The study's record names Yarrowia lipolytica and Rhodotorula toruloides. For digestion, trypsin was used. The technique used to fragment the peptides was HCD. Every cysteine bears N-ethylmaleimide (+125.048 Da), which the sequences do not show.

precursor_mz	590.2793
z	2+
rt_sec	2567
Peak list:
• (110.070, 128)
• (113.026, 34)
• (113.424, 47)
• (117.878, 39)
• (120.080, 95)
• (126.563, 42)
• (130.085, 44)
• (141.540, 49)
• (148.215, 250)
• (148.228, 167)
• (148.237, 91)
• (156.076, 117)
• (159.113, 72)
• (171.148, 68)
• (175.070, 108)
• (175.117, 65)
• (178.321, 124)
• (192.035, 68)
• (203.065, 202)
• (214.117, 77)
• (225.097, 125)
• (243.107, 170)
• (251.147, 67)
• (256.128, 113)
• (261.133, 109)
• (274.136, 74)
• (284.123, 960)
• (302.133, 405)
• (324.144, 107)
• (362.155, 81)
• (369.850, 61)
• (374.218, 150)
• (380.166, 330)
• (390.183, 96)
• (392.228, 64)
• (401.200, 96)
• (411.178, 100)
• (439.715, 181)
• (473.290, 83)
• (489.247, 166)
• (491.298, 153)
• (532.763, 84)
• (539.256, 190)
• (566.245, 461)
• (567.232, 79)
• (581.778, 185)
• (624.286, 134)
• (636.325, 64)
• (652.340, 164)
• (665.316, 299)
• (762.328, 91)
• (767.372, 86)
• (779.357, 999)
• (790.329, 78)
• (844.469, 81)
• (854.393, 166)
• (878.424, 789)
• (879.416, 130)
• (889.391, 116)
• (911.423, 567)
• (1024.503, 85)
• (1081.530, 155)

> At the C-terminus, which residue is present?
Histidine, written H.

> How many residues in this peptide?
Its length is 10 residues.

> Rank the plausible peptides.
1. DSVVNVWHSH (secure)

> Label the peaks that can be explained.
779.357 → y6
284.123 → b3-H2O
878.424 → y7
566.245 → y4
302.133 → b3
380.166 → y3
665.316 → y5
203.065 → b2
439.715 → y7(2+)
243.107 → y2
489.247 → y8(2+)
110.070 → immonium H
225.097 → y2-H2O
156.076 → y1
175.070 → a2
324.144 → internal WH
411.178 → internal WHS
390.183 → y6(2+)
401.200 → b4
762.328 → y6-NH3
532.763 → y9(2+)
362.155 → y3-H2O
214.117 → internal VN
274.136 → a3

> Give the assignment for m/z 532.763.
The ion y9(2+) accounts for m/z 532.763: the last 9 residues (SVVNVWHSH), charge 2+.

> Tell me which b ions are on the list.
b2, b3 and b4.

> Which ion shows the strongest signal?
The ion y6 accounts for m/z 779.357: the last 6 residues (NVWHSH), charge 1+.

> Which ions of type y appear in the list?
y1, y2, y3, y4, y5, y6, y7, y8 and y9.